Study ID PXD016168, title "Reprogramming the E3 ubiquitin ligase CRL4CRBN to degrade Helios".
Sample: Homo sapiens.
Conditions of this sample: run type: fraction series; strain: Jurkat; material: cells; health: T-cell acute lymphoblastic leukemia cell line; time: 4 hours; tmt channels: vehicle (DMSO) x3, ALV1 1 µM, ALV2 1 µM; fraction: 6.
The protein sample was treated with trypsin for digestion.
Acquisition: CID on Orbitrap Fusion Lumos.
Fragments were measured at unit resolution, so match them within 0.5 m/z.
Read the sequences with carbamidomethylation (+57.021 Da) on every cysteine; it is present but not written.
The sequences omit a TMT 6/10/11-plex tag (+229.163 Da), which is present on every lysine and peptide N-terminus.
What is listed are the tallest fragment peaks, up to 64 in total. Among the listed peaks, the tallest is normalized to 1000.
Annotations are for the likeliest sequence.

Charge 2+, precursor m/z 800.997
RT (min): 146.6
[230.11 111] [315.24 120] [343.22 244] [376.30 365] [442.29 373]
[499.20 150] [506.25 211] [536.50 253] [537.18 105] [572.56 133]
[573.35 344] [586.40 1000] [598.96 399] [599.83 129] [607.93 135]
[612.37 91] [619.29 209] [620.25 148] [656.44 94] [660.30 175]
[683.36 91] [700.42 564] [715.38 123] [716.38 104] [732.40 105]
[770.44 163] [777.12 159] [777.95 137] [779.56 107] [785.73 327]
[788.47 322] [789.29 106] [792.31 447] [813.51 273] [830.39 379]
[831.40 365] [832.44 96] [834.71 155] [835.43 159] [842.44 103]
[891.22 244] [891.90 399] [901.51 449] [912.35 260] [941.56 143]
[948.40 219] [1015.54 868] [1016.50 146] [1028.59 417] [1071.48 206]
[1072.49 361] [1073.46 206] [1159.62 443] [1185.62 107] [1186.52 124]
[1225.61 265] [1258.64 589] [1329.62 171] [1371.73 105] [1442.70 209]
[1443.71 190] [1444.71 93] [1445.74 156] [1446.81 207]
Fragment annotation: y1 +K (376.30); y3 +PL (586.40); y4 +N (700.42); y5 +L (813.51); y6 +Q (941.56); y7 +S (1028.59); y8 +M (1159.62); y9 +V (1258.64); b1 +I (343.22); b2 +V (442.29); b3 +M (573.35); b4 +S (660.30); b5 +Q (788.47); b6 +L (901.51); b7 +N (1015.54); b9 +PL (1225.61); y4-NH3 (683.36); b5-H2O (770.44); a1 (315.24); parent-H2O^2 (792.31); b5 M+1 (789.29); b7 M+1 (1016.50)
Likeliest peptide: IVMSQLNPLK
Chance of being right: 99%
Runners-up: none
Modified residues: only the fixed ones | Formula: C67[13C]8H131N15[15N]2O18S | Monoisotopic mass: 1599.9788 Da | Explained intensity: 51% | Backbone bonds with an ion: 8 of 9 | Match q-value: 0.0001 | Order taken from the database: P8-L9